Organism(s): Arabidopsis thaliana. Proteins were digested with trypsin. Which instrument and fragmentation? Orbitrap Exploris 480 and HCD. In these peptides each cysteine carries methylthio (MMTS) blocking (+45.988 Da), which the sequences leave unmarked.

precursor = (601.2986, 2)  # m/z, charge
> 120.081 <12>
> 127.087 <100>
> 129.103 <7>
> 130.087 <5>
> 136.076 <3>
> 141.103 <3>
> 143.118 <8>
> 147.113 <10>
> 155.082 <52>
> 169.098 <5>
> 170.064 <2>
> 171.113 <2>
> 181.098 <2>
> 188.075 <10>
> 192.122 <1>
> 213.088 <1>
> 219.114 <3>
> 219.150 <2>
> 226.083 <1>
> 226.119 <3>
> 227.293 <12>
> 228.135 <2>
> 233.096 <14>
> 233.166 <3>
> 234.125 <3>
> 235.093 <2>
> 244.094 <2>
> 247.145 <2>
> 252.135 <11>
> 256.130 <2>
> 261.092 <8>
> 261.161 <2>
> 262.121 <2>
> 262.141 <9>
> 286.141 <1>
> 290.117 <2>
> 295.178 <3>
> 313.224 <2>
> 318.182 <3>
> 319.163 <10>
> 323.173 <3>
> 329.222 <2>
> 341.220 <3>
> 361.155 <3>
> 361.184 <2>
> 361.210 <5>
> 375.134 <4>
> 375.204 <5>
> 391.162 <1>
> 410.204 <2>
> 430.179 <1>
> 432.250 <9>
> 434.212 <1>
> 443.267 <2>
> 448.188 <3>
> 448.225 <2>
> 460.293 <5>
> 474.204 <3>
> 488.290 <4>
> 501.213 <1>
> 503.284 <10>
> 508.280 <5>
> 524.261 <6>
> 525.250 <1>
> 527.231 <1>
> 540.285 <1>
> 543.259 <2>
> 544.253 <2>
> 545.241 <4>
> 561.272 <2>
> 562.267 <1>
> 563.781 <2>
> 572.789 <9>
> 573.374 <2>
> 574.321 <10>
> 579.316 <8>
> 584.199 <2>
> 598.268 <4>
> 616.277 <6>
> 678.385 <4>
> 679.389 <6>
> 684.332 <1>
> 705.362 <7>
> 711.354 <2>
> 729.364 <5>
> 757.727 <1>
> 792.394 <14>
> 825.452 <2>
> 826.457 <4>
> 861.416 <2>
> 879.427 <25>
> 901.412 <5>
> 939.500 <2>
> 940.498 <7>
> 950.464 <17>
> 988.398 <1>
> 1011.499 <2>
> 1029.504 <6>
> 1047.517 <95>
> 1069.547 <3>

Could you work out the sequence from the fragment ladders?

Precursor: m/z 601.2986; charge: 2+; neutral mass: 1200.583 Da.

From a start of water plus a proton (19.018), the y ions read from the C-terminal end:
y1 147.113: +128.095 = K
y2 262.141: +115.028 = D
y3 319.163: +57.022 = G
y4 432.250: +113.087 = L/I
y5 503.284: +71.034 = A
y6 574.321: +71.037 = A
y7 705.362: +131.041 = M
y8 792.394: +87.032 = S
y9 879.427: +87.033 = S
y10 950.464: +71.037 = A
y11 1047.517: +97.053 = P
Gap between the last y ion and the whole peptide (MH+): 154.07 = a gap that may be G + P (this step gives no order)

Reading the b ions from the N-terminus, with a proton (1.007) as the start:
b2 155.082: +154.075 = a gap that may be G + P (this step gives no order)
b3 252.135: +97.053 = P
b4 323.173: +71.038 = A
b5 410.204: +87.031 = S

Result: [154.075 Da]PASSMAALGDK, incomplete where a mass is shown. L = Leu or Ile.

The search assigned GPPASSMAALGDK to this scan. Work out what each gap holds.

- GP: calculated 154.074, observed 154.075
Peptide mass: 1200.581 Da (calculated).

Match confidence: 0.99
Fragment matches: 147.113: y1 +K | 262.141: y2 +D | 319.163: y3 +G | 432.250: y4 +L | 503.284: y5 +A | 574.321: y6 +A | 705.362: y7 +M | 792.394: y8 +S | 879.427: y9 +S | 950.464: y10 +A | 1047.517: y11 +P | 524.261: y11^2 | 572.789: y12^2 +P | 155.082: b2 +GP | 252.135: b3 +P | 323.173: b4 +A | 410.204: b5 +S | 129.103: y1-18 | 130.087: y1-17 | 861.416: y9-18 | 1029.504: y11-18 | 563.781: y12-18^2 | 234.125: b3-18 | 127.087: a2 | 295.178: a4 | 141.103: int(PA-28) | 143.118: int(LG-28) | 169.098: int(PA) | 171.113: int(LG) | 256.130: int(PAS) | 286.141: int(LGD) | 290.117: int(SMA) | 361.155: int(SMAA) | 474.204: int(PASSM) | 545.241: int(PASSMA)